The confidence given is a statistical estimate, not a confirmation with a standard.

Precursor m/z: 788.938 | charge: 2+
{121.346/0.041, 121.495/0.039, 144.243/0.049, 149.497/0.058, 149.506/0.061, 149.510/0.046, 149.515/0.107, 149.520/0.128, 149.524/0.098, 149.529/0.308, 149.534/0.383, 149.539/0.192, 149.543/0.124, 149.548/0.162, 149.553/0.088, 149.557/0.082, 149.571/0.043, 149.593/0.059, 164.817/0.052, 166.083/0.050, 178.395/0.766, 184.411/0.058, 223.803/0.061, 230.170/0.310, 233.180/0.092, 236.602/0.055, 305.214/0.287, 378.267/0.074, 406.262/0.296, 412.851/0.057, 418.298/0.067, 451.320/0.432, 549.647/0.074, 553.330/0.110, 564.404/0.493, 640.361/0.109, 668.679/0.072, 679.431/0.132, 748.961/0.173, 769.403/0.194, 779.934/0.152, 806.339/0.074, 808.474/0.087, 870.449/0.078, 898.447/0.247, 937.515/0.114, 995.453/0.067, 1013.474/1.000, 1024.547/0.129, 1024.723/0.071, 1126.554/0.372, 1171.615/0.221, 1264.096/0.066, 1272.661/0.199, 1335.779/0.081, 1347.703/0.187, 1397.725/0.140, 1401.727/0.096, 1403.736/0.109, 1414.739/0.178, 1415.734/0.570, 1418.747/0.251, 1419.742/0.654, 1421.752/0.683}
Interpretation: (tmtpro)-TFSEEDLK(tmtpro)
Assignment confidence: 0.99
Modified residues: a TMTpro tag on the N-terminus and a TMTpro tag on K8
Elemental formula: C58[13C]14H115N11[15N]4O23
Calculated mass: 1575.8641 Da
Share of listed intensity explained: 38%
Cleavages seen: 7 of 7
Protein: rRNA biogenesis protein RRP5 (RRP5, Q05022)
Species: Saccharomyces cerevisiae
Observed mass: 1575.861 Da
Order not shown by the fragments: none
Interpreted peaks:
{121.346/0.041 ?, 121.495/0.039 ?, 144.243/0.049 ?, 149.497/0.058 ?, 149.506/0.061 ?, 149.510/0.046 ?, 149.515/0.107 ?, 149.520/0.128 ?, 149.524/0.098 ?, 149.529/0.308 ?, 149.534/0.383 ?, 149.539/0.192 ?, 149.543/0.124 ?, 149.548/0.162 ?, 149.553/0.088 ?, 149.557/0.082 ?, 149.571/0.043 ?, 149.593/0.059 ?, 164.817/0.052 ?, 166.083/0.050 ?, 178.395/0.766 ?, 184.411/0.058 ?, 223.803/0.061 ?, 230.170/0.310 ?, 233.180/0.092 ?, 236.602/0.055 ?, 305.214/0.287 tag ion, 378.267/0.074 a1, 406.262/0.296 b1, 412.851/0.057 ?, 418.298/0.067 ?, 451.320/0.432 y1, 549.647/0.074 ?, 553.330/0.110 b2, 564.404/0.493 y2, 640.361/0.109 b3, 668.679/0.072 ?, 679.431/0.132 y3, 748.961/0.173 ?, 769.403/0.194 b4, 779.934/0.152 precursor-H2O(2+), 806.339/0.074 ?, 808.474/0.087 y4, 870.449/0.078 a5, 898.447/0.247 b5, 937.515/0.114 y5, 995.453/0.067 ?, 1013.474/1.000 b6, 1024.547/0.129 y6, 1024.723/0.071 ?, 1126.554/0.372 b7, 1171.615/0.221 y7, 1264.096/0.066 ?, 1272.661/0.199 ?, 1335.779/0.081 ?, 1347.703/0.187 ?, 1397.725/0.140 ?, 1401.727/0.096 ?, 1403.736/0.109 ?, 1414.739/0.178 ?, 1415.734/0.570 ?, 1418.747/0.251 ?, 1419.742/0.654 ?, 1421.752/0.683 ?}

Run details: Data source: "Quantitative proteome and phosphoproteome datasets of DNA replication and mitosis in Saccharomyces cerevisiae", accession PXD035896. Sample source (organism): Saccharomyces cerevisiae. The study profiles proteome and phosphoproteome changes during S-phase progression and mitotic arrest in budding yeast. Triplicate cultures were synchronized in G1 with alpha factor and released into fresh medium (harvested at 30 and 40 min, early and late S-phase) or into nocodazole (harvested at 90 min, mitotic arrest). Samples were multiplexed with TMT isobaric tags. Cells harvested by centrifugation, rinsed with 20% TCA, digested, TMT-labelled and multiplexed; proteome and phosphopeptide-enriched fractions analysed on Orbitrap Fusion Lumos and Orbitrap Eclipse. Sample conditions: strain: W303; material: cells; genotype: wild type; medium: YEPD (yeast extract, peptone, glucose); method: TMT isobaric labelling. Protease used: trypsin. The method of fragmentation was HCD.